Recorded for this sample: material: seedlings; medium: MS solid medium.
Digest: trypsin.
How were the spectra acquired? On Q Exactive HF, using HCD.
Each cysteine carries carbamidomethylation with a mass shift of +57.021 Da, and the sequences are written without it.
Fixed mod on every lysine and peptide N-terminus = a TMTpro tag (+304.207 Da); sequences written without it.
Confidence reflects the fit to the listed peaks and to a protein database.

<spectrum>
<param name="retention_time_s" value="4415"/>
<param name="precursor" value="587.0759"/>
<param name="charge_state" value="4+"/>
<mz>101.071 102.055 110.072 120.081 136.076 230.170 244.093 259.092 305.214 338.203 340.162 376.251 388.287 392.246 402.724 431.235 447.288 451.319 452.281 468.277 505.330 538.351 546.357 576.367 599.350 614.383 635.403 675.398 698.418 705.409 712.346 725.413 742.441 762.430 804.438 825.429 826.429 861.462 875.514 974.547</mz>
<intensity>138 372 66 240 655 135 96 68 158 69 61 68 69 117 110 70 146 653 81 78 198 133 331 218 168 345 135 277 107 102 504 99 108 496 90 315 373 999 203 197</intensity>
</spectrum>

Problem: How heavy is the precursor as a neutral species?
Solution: From (m/z − 1.00728) × 4 we get 2344.274 Da.

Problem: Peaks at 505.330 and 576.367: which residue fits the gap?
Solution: Observed difference: 71.037. Matching residue: alanine (A). Residue mass: 71.037.

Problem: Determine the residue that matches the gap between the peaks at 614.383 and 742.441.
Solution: The residue matching the gap of 128.058 is glutamine (Q), residue mass 128.059.

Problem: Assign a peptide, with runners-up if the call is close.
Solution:
- SLAEGLVDQGSEIQYK | firm

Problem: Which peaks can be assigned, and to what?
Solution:
ion	m/z
imm Q	101.07
imm E	102.06
imm Y	136.08
tag ion	305.21
b(1)	392.25
y(1)	451.32
b(2)	505.33
b(3)	576.37
y(2)	614.38
b(4)	705.41
y(3)-NH3	725.41
y(3)	742.44
b(5)	762.43
b(6)	875.51

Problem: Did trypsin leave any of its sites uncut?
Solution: No site was missed.

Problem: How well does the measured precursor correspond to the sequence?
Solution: The calculated m/z equals 587.0766; accordingly, the error equals -1.1 ppm.

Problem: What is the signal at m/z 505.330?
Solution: The annotation at m/z 505.330 is b(2), which stands for the first 2 residues (SL), charge 1+.